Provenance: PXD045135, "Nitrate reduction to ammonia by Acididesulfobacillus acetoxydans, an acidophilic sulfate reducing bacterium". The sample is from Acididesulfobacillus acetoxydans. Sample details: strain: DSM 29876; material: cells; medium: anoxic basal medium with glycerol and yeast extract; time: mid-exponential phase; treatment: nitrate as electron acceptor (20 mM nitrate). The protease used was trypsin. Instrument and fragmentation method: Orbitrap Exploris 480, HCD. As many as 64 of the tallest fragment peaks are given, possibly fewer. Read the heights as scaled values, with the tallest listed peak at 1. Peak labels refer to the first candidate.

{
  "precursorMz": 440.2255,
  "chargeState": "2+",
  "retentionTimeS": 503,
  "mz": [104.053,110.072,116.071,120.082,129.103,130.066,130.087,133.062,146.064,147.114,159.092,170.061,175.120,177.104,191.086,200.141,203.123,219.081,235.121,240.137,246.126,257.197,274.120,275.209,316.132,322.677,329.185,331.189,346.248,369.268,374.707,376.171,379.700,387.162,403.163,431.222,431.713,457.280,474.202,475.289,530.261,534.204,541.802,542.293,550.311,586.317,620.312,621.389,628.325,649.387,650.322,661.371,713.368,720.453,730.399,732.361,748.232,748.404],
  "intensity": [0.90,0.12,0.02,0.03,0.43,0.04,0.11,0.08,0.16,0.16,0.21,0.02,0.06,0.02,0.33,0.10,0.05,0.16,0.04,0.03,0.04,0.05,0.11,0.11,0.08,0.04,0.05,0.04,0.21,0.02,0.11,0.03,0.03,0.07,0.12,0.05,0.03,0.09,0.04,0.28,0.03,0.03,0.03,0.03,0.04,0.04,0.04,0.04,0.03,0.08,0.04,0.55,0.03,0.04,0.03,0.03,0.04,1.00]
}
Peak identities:
104.05	Imm-M
129.10	y1-H2O
130.09	y1-NH3
147.11	y1
159.09	Imm-W
191.09	a2
200.14	AK internal
219.08	b2
246.13	SW-CO internal
257.20	y2-H2O
274.12	SW internal
275.21	y2
316.13	WE internal
322.68	y5-NH3^2+
329.19	EAK internal
331.19	y5^2+
346.25	y3
374.71	y6^2+
403.16	SWE internal
431.22	parent-H2O^2+
431.71	parent-NH3^2+
457.28	y4-H2O
474.20	SWEA internal
475.29	y4
534.20	b4
661.37	y5
730.40	y6-H2O
748.40	y6
Putative IDs:
- MSWEAKK - 0.99
Monoisotopic mass: 878.4320 Da | Mass error: +5.0 ppm | Intensity explained: 80% | Bond coverage: 6 of 6 | Taxon: Acididesulfobacillus acetoxydans | Neutral mass: 878.436 Da